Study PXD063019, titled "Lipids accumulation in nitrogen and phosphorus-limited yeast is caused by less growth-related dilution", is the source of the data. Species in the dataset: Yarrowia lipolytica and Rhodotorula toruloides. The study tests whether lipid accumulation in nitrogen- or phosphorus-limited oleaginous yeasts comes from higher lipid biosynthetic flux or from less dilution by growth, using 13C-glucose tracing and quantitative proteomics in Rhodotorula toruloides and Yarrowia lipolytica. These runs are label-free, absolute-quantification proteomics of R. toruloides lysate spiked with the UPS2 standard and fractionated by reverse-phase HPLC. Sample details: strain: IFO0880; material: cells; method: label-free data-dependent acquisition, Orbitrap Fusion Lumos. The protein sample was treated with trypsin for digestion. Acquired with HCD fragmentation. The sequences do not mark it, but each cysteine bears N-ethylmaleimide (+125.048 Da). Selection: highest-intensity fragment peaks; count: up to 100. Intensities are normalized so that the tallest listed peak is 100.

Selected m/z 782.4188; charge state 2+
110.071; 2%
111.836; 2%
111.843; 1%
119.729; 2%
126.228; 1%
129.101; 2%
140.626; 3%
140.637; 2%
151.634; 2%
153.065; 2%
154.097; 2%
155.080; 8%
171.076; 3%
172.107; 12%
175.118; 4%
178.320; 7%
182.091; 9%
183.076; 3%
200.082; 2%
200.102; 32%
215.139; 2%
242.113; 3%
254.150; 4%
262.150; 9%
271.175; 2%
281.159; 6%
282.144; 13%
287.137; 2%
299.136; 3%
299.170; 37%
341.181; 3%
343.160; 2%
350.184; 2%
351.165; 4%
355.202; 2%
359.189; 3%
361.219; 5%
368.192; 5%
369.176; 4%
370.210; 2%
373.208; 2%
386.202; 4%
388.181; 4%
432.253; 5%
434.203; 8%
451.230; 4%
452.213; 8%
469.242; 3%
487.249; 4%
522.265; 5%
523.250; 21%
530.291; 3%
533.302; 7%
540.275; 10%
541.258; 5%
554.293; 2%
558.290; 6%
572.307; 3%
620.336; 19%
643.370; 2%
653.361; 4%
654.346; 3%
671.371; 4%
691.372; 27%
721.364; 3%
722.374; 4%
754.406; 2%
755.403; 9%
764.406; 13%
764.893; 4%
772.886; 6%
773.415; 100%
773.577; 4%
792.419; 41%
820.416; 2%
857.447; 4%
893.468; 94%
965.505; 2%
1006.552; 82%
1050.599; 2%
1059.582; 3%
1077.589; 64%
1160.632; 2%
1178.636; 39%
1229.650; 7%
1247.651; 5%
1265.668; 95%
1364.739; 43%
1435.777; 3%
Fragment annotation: 175.118 y1 +R | 262.150 y2 +S | 361.219 y3 +V | 432.253 y4 +A | 533.302 y5 +T | 620.336 y6 +S | 691.372 y7 +A | 792.419 y8 +T | 893.468 y9 +T | 1006.552 y10 +L | 1077.589 y11 +A | 1178.636 y12 +T | 1265.668 y13 +S | 1364.739 y14 +V | 1435.777 y15 +A | 200.102 b2 +QA | 299.170 b3 +V | 386.202 b4 +S | 487.249 b5 +T | 558.290 b6 +A | 671.371 b7 +L | 1059.582 y11-H2O | 530.291 y11-H2O++ | 1160.632 y12-H2O | 1247.651 y13-H2O | 182.091 b2-H2O | 183.076 b2-NH3 | 281.159 b3-H2O | 282.144 b3-NH3 | 368.192 b4-H2O | 369.176 b4-NH3 | 469.242 b5-H2O | 540.275 b6-H2O | 541.258 b6-NH3 | 653.361 b7-H2O | 654.346 b7-NH3 | 754.406 b8-H2O | 172.107 a2 | 271.175 a3 | 773.415 prec-H2O++ | 215.139 int LT | 359.189 int AVST | 373.208 int STAL
Suggested sequence: QAVSTALTTASTAVSR, probability 0.99
PTMs: none | Precursor mass error: -2.1 ppm | Share of listed intensity explained: 82% | Backbone bonds with an ion: 15 of 15 | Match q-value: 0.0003 | Order taken from the database: none